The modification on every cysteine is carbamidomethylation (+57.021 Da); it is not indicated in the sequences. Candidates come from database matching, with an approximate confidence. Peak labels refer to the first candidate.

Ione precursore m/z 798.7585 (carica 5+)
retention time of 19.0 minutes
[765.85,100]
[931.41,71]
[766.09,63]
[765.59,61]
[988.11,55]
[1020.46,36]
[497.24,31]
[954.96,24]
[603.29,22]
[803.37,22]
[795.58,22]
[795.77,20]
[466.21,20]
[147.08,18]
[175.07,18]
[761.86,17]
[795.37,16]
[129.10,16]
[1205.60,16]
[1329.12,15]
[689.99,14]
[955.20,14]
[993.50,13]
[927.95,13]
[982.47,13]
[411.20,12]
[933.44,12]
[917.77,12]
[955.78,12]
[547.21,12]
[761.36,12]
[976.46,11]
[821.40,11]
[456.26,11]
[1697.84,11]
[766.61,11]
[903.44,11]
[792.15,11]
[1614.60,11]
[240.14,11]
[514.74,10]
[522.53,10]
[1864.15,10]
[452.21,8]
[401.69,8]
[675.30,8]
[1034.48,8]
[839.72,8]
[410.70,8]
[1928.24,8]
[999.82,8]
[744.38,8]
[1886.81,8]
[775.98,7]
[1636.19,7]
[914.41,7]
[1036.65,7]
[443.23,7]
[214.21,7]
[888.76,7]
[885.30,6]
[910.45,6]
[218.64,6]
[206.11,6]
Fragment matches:
147.08	a2
175.07	b2
456.26	y4
466.21	b8^2
497.24	y9^2
514.74	b9^2
603.29	y11^2
675.30	b6
910.45	y17^2
931.41	b8
955.78	y26^3
976.46	y9-17
988.11	y27^3
1020.46	y28^3
First choice: SSDEQKQQPPN(+0.98)SFSQQHSETQGAEKPDPESSHSPPR (prob. 0.35); or SSDEQKQQPPNSFSQ(+0.98)QHSETQGAEKPDPESSHSPPR (prob. 0.20); or SSDEQKQQPPNSFSQQ(+0.98)HSETQGAEKPDPESSHSPPR (prob. 0.20); or SSDEQKQQPPNSFSQQHSETQGAEKPDPESSHSPPR as its M+1 isotope (prob. 0.05); or none of these (prob. 0.20)
Species: Homo sapiens

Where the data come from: The sample was prepared from Homo sapiens. Protease used: trypsin. The data were collected using HCD fragmentation.